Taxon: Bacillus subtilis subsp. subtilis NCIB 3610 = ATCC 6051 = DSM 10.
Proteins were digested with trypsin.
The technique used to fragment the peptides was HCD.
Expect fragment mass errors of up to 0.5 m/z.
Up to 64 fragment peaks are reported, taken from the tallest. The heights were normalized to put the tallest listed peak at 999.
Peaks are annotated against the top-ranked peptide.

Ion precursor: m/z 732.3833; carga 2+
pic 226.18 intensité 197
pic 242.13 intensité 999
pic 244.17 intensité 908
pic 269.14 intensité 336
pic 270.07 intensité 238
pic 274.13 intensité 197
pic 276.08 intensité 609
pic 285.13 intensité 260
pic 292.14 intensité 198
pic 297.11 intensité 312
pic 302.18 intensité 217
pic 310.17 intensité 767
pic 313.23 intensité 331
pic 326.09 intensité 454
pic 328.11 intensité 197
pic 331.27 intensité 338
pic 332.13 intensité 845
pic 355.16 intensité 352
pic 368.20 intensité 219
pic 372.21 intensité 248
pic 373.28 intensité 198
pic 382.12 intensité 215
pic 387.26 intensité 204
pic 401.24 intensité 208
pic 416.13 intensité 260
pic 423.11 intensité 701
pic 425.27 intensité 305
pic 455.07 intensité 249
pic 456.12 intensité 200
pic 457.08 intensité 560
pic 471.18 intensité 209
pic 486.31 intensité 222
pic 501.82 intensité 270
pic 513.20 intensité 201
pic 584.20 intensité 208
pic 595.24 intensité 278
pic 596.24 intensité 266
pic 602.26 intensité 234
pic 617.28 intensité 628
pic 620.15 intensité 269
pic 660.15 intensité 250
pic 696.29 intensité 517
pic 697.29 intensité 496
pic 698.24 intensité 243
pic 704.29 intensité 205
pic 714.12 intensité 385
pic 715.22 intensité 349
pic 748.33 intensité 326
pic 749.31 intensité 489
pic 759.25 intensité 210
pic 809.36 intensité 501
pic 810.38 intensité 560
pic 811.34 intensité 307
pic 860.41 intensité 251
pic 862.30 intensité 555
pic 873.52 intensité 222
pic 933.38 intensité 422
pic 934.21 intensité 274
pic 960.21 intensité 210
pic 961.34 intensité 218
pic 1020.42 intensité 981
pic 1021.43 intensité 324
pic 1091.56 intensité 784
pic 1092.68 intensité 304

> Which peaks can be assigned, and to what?
y2 244.17, y3 372.21, y5 620.15, y6 749.31, y7 862.30, y8 933.38, y9 1020.42, y10 1091.56, b3 242.13, b7 602.26, y2-H2O 226.18, b6-H2O 513.20, b7-H2O 584.20, a5 416.13, y8 iso1 934.21, y9 iso1 1021.43, y10 iso1 1092.68

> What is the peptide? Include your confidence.
AGLMASALETFQPK
Match confidence: firm, 99%

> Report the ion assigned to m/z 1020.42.
The peak at m/z 1020.42 belongs to y9, i.e. the last 9 residues (SALETFQPK), charge 1+.